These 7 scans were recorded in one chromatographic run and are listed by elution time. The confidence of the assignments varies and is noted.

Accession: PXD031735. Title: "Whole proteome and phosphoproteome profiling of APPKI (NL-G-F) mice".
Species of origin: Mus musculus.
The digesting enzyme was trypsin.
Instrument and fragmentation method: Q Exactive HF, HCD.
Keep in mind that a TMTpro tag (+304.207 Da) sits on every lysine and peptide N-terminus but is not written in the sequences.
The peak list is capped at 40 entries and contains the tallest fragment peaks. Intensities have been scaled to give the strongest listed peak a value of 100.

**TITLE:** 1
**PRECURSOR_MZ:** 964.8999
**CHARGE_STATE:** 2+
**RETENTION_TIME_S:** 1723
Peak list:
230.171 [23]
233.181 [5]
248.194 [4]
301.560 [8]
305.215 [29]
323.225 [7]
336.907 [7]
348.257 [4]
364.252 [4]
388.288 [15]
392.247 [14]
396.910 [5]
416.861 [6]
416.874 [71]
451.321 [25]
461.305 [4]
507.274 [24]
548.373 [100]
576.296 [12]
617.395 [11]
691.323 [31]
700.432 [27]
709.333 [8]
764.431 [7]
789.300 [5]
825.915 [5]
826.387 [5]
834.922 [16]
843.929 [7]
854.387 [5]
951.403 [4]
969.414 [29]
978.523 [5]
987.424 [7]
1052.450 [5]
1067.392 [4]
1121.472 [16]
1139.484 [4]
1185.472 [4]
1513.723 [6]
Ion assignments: [(451.321, "y1+ +K"), (548.373, "y2+ +P"), (392.247, "b1+ +S"), (507.274, "b2+ +D"), (789.300, "b4+ +S[Phospho]D"), (1067.392, "b6+ +YD"), (617.395, "y3-H3PO4+"), (764.431, "y4-H3PO4+"), (576.296, "b3-H3PO4+"), (691.323, "b4-H3PO4+"), (854.387, "b5-H3PO4+"), (969.414, "b6-H3PO4+"), (364.252, "a1+"), (305.215, "tag ion")]
Plausible peptides:
1. SDS[Phospho]DYDM[Oxidation]S[Phospho]PK: 0.99

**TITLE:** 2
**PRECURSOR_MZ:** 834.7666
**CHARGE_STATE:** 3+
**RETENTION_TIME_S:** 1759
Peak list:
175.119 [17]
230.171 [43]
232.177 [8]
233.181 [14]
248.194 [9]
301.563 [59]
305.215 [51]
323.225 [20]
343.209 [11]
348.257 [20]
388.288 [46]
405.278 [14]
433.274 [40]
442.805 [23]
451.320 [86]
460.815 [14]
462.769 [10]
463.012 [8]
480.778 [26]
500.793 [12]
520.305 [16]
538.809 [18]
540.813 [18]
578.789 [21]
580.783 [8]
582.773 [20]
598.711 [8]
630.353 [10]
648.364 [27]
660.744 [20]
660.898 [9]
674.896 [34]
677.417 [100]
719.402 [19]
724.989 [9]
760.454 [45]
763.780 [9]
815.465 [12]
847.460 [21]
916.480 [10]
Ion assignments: [(451.320, "y1+ +K"), (677.417, "y3+ +PE"), (433.274, "b1+ +Q"), (520.305, "b2+ +S"), (648.364, "b3+ +Q"), (719.402, "b4+ +A"), (847.460, "b5+ +Q"), (760.454, "y4-H3PO4+"), (630.353, "b3-H2O+"), (916.480, "b6-H3PO4+"), (674.896, "b7-H3PO4++"), (405.278, "a1+"), (305.215, "tag ion")]
Plausible peptides:
1. QSQAQS[Phospho]KPTT[Phospho]PEK: 0.90

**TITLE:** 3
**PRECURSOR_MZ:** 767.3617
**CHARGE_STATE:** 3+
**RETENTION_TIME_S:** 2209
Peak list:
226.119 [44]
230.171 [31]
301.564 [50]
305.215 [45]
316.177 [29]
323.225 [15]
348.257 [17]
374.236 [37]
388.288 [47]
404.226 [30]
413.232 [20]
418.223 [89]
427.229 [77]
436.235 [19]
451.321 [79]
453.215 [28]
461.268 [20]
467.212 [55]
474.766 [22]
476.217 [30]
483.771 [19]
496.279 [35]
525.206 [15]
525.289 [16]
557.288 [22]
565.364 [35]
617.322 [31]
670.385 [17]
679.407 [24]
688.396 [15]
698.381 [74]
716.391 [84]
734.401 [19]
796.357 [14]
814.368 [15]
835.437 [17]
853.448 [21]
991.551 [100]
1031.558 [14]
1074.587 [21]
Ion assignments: [(451.321, "y1+ +K"), (565.364, "y2+ +N"), (679.407, "y3+ +N"), (991.551, "y6+ +PQS"), (496.279, "y6++"), (525.206, "b6++"), (1074.587, "y7-CH4SO+"), (461.268, "b2-H3PO4+"), (814.368, "b5-H3PO4+"), (476.217, "b6-H3PO4++"), (305.215, "tag ion")]
Plausible peptides:
1. S[Phospho]SSS[Phospho]VHLM[Oxidation]PQSNNK: 0.50
2. S[Phospho]SS[Phospho]SVHLM[Oxidation]PQSNNK: 0.20
3. SSS[Phospho]S[Phospho]VHLM[Oxidation]PQSNNK: 0.10
4. SS[Phospho]SS[Phospho]VHLM[Oxidation]PQSNNK: 0.10

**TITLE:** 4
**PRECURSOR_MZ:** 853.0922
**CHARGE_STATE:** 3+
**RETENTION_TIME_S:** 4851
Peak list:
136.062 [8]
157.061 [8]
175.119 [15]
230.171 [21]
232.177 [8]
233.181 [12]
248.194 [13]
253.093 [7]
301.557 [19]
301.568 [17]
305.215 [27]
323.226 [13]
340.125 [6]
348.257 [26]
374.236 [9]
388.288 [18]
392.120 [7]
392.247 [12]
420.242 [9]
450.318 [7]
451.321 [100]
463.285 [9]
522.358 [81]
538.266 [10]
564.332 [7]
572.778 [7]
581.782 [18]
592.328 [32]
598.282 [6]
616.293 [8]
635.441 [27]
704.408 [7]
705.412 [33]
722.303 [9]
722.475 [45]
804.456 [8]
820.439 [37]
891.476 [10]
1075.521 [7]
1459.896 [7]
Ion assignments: [(451.321, "y1+ +K"), (522.358, "y2+ +A"), (635.441, "y3+ +L"), (722.475, "y4+ +S"), (392.247, "b1+ +S"), (463.285, "b2+ +A"), (592.328, "b3+ +E"), (705.412, "b4+ +L"), (820.439, "b5+ +D"), (891.476, "b6+ +A"), (1075.521, "b8-H3PO4+"), (564.332, "a3+"), (305.215, "tag ion")]
Plausible peptides:
1. SAELDAS[Phospho]DSSSSSNLSLAK: 0.95

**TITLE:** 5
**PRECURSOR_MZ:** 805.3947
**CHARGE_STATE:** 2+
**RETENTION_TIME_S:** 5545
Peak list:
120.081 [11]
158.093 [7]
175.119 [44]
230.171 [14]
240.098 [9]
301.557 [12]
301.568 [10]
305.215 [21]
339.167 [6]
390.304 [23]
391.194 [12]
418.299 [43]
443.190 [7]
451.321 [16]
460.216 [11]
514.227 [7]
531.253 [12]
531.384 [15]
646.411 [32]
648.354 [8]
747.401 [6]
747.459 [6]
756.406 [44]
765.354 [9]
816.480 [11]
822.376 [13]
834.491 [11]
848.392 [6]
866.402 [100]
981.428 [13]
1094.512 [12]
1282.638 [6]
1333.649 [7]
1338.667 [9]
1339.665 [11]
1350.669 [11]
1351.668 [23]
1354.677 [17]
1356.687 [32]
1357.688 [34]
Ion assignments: [(175.119, "y1+ +R"), (391.194, "y3+ +SE"), (418.299, "b1+ +L"), (531.384, "b2+ +L"), (646.411, "b3+ +D"), (747.459, "b4+ +T"), (834.491, "b5+ +S"), (158.093, "y1-NH3+"), (460.216, "y4-H3PO4+"), (531.253, "y5-H3PO4+"), (765.354, "y7-H3PO4+"), (866.402, "y8-H3PO4+"), (981.428, "y9-H3PO4+"), (1094.512, "y10-H3PO4+"), (816.480, "b5-H2O+"), (390.304, "a1+"), (756.406, "parent-H3PO4++"), (120.081, "immonium F"), (305.215, "tag ion")]
Plausible peptides:
1. LLDTSFAS[Phospho]SER: 0.95

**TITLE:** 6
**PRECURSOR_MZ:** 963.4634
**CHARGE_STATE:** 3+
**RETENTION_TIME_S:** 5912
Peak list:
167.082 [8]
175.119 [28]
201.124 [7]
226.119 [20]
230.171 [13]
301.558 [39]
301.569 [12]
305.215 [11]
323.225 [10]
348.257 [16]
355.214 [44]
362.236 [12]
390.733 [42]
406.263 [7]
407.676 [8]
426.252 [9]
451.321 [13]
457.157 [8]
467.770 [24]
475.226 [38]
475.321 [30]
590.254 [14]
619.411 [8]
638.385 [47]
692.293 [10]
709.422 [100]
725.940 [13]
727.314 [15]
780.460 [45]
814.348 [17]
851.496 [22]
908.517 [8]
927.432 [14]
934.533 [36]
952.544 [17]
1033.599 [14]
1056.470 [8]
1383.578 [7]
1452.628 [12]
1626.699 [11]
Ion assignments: [(175.119, "y1+ +R"), (475.226, "y4+ +QGD"), (590.254, "y5+ +D"), (727.314, "y6+ +H"), (814.348, "y7+ +S"), (407.676, "y7++"), (927.432, "y8+ +L"), (1056.470, "y9+ +E"), (362.236, "b1+ +G"), (475.321, "b2+ +L"), (638.385, "b3+ +Y"), (709.422, "b4+ +A"), (780.460, "b5+ +A"), (851.496, "b6+ +A"), (952.544, "b7+ +T"), (1452.628, "y13-H2O+"), (1626.699, "y15-H3PO4+"), (934.533, "b7-H2O+"), (1033.599, "b8-H2O+"), (201.124, "int. TV"), (305.215, "tag ion")]
Plausible peptides:
1. GLYAAATVISS[Phospho]PSTEELSHDQGDR: 0.30
2. GLYAAATVISSPS[Phospho]TEELSHDQGDR: 0.30
3. GLYAAATVISSPST[Phospho]EELSHDQGDR: 0.20
4. GLYAAATVIS[Phospho]SPSTEELSHDQGDR: 0.10

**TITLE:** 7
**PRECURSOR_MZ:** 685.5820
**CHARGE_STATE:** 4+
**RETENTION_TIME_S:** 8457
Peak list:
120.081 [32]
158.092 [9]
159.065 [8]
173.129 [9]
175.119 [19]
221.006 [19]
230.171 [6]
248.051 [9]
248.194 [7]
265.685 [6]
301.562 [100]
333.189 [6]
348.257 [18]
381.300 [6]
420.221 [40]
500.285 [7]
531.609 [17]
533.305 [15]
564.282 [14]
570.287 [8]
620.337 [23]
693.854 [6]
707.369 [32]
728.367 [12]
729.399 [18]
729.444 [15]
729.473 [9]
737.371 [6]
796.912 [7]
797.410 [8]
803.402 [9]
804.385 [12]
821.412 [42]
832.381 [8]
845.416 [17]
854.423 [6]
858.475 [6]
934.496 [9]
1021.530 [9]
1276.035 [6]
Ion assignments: [(175.119, "y1+ +R"), (333.189, "y3+ +SA"), (420.221, "y4+ +S"), (533.305, "y5+ +I"), (620.337, "y6+ +S"), (707.369, "y7+ +S"), (821.412, "y8+ +N"), (934.496, "y9+ +L"), (1021.530, "y10+ +S"), (158.092, "y1-NH3+"), (803.402, "y8-H2O+"), (804.385, "y8-NH3+"), (858.475, "b6-H3PO4+"), (693.854, "b10-H3PO4++"), (737.371, "b11-H3PO4++"), (854.423, "b13-H3PO4++"), (120.081, "immonium F")]
Plausible peptides:
1. RGVS[Phospho]GDREENSFSLNSSISSAR: 0.95